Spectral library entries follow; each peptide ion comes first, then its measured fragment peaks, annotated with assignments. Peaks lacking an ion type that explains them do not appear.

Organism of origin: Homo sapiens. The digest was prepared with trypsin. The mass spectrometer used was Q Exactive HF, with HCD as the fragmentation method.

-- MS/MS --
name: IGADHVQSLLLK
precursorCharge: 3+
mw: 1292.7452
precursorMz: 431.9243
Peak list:
* 101.072,15 [Imm-Q]
* 110.072,46 [Imm-H]
* 129.103,83 [y1-H2O]
* 130.087,50 [y1-NH3]
* 143.118,13 [a2]
* 147.113,100 [y1]
* 171.113,13 [b2]
* 187.145,17 [y3(2+)]
* 242.188,9 [y2-H2O]
* 260.198,46 [y2]
* 373.280,9 [y3]
* 469.297,24 [y8(2+)]
* 562.325,9 [y10(2+)]
* 573.400,10 [y5]
* 590.842,66 [y11(2+)]
* 701.458,24 [y6]
* 800.528,17 [y7]
* 808.402,26 [b8]
* 921.483,29 [b9]
* 1034.561,9 [b10]
Certainty: firm

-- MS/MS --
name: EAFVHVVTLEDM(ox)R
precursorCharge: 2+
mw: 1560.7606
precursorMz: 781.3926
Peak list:
* 102.055,11 [a1]
* 110.072,98 [Imm-H]
* 120.081,84 [Imm-F]
* 173.093,13 [a2]
* 175.120,51 [y1]
* 201.088,51 [b2]
* 258.157,78 [y2-CH4SO]
* 322.155,90 [y2]
* 330.145,16 [b3-H2O]
* 336.204,18 [int. VHV]
* 348.157,81 [b3]
* 526.283,34 [y9-CH4SO(2+)]
* 556.291,32 [a5]
* 558.284,56 [y9(2+)]
* 566.281,29 [b5-H2O]
* 584.285,78 [b5]
* 665.339,19 [b6-H2O]
* 683.355,57 [b6]
* 716.357,37 [y6-CH4SO]
* 749.394,52 [p-CH4SO(2+)]
* 772.876,24 [p-NH3(2+)]
* 815.430,100 [y7-CH4SO]
* 879.430,95 [y7]
* 914.501,76 [y8-CH4SO]
* 978.500,56 [y8]
* 1051.556,82 [y9-CH4SO]
* 1115.551,44 [y9]
* 1240.621,17 [b11]
Certainty: firm